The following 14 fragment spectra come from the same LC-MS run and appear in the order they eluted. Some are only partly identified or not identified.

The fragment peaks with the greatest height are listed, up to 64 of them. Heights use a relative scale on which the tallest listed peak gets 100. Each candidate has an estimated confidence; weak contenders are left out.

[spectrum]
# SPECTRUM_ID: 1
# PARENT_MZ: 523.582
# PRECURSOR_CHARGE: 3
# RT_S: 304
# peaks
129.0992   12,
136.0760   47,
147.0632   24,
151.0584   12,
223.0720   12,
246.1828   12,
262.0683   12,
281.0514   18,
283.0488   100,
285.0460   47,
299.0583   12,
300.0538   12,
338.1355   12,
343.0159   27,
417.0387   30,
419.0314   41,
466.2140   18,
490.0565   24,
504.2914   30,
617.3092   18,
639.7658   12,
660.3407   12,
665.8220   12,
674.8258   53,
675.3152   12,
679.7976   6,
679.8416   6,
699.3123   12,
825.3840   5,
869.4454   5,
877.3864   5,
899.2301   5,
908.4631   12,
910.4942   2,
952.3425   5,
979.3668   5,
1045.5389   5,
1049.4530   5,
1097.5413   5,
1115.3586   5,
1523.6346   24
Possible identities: none found

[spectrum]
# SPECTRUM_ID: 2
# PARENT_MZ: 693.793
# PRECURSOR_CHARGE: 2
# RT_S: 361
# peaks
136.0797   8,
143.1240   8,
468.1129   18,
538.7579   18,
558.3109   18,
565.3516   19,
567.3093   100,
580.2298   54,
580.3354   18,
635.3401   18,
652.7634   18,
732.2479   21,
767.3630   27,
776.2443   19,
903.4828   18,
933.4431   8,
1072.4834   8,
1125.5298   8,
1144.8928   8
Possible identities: unknown

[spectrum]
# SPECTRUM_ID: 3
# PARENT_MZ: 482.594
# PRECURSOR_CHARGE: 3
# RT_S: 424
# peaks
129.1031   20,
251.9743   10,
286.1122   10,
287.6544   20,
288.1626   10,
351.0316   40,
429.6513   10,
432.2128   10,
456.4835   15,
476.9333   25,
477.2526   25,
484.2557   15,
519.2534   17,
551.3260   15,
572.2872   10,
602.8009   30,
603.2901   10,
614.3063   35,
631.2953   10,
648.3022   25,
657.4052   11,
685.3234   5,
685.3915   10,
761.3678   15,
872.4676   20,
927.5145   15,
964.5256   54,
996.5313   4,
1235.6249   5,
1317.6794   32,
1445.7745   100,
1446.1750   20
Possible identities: {"SKRAEILESEGAR": "probable, 85%"}
Assigned peaks: y4 432.2128, y5 519.2534, b10++ 572.2872, y6 648.3022, b6 685.3915, y7 761.3678, b8 927.5145, b9-H2O 996.5313

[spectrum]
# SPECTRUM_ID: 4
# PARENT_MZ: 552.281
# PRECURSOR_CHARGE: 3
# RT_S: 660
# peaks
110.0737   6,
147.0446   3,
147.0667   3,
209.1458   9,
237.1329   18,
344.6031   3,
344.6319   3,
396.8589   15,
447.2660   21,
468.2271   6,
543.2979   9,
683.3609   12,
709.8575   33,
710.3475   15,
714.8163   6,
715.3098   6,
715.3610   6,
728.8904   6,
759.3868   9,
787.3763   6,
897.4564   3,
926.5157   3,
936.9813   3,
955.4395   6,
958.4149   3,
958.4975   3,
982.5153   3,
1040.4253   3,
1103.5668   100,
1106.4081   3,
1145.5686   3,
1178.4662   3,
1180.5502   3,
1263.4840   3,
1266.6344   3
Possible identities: {"HVDAFIPQSEREAR": "favoured, 70%"}
Assigned peaks: imm. H 110.0737, b2 237.1329, y9++ 543.2979, b6 683.3609, y12++ 709.8575, y13++ 759.3868

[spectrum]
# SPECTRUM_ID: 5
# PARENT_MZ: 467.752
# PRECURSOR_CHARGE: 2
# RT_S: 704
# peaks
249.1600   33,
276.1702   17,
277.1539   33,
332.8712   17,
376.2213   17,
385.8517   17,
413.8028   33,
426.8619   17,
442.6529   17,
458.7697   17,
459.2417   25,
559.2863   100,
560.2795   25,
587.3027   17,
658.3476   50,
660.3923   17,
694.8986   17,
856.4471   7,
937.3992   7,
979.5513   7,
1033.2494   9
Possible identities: {"YLVPADTR": "uncertain, 55%"}
Assigned peaks: a2 249.1600, y2 276.1702, b2 277.1539, b3 376.2213, precursor-NH3++ 459.2417, y5 559.2863, y6 658.3476

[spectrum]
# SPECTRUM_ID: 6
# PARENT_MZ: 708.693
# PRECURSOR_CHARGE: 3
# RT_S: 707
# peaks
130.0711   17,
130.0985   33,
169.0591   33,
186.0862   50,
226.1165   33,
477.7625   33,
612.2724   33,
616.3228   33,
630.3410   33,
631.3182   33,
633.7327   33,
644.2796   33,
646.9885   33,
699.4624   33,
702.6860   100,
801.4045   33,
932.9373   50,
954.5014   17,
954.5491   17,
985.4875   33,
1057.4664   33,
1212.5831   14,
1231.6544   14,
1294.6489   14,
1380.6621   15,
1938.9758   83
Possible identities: {"GQPQVPHAPQVPQEQNNQK": "uncertain, 40%"}
Assigned peaks: b2-NH3 169.0591, b2 186.0862, int QP 226.1165, y5 631.3182, precursor-H2O+++ 702.6860, y8 985.4875, y10 1212.5831, y12 1380.6621, y17 1938.9758

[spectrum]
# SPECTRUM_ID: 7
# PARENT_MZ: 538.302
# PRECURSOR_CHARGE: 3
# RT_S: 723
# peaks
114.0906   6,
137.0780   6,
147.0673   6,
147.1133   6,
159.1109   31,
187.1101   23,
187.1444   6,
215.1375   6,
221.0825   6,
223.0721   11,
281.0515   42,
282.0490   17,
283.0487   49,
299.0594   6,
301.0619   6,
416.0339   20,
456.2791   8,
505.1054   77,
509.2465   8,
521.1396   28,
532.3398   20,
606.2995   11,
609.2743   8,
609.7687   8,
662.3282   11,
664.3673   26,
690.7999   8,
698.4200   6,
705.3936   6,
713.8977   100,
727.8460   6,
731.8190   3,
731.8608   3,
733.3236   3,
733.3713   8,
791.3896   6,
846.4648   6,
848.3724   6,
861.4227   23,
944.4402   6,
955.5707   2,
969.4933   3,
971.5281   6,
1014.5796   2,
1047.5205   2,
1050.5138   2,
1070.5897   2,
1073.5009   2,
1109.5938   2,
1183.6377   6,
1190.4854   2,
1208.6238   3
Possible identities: {"SVVEKVNKELENPK": "uncertain, 55%"}
Assigned peaks: y1 147.1133, a2 159.1109, b2 187.1101, y11++ 664.3673, y12-NH3++ 705.3936, y12++ 713.8977, y8 971.5281, y9 1070.5897

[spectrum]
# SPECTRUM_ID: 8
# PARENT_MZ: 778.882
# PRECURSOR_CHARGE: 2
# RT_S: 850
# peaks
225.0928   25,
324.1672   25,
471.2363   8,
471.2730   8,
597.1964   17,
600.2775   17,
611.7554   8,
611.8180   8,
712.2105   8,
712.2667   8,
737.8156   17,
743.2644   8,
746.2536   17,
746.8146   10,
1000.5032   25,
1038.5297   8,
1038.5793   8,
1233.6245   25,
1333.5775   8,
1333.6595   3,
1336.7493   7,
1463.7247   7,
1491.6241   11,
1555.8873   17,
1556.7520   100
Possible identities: {"SHVFEQHLQEFR": "uncertain, 55%"}
Assigned peaks: b3 324.1672, b4 471.2363, b5 600.2775, y9 1233.6245, precursor 1556.7520

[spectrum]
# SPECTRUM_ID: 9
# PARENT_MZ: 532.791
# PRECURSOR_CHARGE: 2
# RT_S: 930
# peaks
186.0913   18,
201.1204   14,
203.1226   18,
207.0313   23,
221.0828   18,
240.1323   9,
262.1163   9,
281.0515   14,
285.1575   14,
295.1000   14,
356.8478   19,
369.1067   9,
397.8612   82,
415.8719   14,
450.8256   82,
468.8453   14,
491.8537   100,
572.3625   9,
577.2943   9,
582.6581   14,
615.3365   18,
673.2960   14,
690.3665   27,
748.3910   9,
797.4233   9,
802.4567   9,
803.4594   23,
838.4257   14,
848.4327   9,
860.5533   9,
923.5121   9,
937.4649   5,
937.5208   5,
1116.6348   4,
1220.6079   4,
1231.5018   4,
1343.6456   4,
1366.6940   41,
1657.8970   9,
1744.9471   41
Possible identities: {"NFLISNQTK": "favoured, 70%"}
Assigned peaks: b2 262.1163, y5 577.2943, y6 690.3665, y7 803.4594

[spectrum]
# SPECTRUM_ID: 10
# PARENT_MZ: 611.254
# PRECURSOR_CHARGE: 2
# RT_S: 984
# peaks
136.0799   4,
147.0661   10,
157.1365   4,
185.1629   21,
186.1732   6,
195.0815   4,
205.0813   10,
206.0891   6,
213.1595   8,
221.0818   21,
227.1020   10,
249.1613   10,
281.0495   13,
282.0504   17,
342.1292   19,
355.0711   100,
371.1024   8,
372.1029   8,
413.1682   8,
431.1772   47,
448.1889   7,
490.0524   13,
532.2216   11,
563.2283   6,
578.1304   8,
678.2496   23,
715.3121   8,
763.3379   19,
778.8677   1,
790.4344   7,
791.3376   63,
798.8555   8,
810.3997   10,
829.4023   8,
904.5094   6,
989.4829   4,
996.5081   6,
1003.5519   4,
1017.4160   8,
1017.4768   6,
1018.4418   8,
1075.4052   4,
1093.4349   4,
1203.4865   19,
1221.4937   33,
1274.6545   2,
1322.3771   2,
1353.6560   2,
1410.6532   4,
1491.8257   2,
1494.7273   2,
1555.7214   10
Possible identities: {"YFHDDIPEDA": "uncertain, 55%"}
Assigned peaks: y2 205.0813, int PED 342.1292, y4-H2O 413.1682, y4 431.1772, b4 563.2283, b5 678.2496, a6 763.3379, b6 791.3376, b8 1017.4160

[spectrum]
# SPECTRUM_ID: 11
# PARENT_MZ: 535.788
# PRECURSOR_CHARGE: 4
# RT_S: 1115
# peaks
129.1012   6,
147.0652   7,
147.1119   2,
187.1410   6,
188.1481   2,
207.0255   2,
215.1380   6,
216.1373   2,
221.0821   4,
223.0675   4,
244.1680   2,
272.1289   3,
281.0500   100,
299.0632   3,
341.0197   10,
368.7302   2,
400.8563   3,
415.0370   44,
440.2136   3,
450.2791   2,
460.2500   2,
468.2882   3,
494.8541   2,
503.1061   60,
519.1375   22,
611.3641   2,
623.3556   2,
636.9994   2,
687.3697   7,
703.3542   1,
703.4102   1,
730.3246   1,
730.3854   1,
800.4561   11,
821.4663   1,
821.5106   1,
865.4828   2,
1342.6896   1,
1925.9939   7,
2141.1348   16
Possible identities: no reliable match

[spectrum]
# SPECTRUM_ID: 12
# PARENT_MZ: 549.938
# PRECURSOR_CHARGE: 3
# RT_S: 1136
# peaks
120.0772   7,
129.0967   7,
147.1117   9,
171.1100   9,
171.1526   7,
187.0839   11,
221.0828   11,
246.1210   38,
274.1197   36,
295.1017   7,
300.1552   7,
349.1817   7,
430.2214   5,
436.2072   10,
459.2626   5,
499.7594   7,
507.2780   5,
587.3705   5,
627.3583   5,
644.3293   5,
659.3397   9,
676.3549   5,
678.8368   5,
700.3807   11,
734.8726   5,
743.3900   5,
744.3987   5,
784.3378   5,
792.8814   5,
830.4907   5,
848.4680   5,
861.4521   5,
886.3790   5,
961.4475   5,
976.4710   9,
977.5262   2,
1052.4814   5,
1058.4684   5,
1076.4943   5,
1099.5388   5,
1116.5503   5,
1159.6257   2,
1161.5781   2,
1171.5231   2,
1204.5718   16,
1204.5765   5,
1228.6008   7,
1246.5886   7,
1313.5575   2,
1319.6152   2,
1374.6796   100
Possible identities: {"SWGIEVDNSDRLEK": "uncertain, 60%"}
Assigned peaks: y1 147.1117, a2 246.1210, b2 274.1197, int GIE 300.1552, y11++ 659.3397, y12-H2O++ 678.8368, y7 861.4521, y8 976.4710, y10 1204.5765, y12 1374.6796

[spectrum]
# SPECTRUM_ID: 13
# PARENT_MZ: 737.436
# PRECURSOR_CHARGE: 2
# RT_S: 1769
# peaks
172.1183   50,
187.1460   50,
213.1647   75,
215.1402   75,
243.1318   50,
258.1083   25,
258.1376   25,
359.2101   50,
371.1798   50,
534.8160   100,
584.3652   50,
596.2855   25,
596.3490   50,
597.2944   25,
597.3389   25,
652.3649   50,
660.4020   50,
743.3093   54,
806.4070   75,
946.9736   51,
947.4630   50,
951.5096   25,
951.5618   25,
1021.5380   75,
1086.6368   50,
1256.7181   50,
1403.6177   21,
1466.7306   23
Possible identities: no peptide assigned

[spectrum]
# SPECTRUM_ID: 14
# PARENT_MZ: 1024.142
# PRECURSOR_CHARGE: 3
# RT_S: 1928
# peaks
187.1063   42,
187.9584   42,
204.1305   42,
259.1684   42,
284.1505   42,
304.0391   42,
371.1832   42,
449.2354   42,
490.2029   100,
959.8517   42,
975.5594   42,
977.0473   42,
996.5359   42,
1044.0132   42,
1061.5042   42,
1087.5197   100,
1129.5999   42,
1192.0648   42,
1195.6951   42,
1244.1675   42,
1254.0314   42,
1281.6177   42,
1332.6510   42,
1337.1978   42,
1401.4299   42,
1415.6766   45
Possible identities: no confident match

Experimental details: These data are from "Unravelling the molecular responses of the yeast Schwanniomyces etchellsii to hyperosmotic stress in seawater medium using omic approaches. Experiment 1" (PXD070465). Schwanniomyces etchellsii was grown in freshwater-based (YPD) or seawater-based (SW-YPD) medium and sampled at different growth stages. Proteomes were compared to find molecular features behind its halotolerance. Proteins were subjected to digestion with trypsin. Acquisition instrument: TripleTOF 6600+.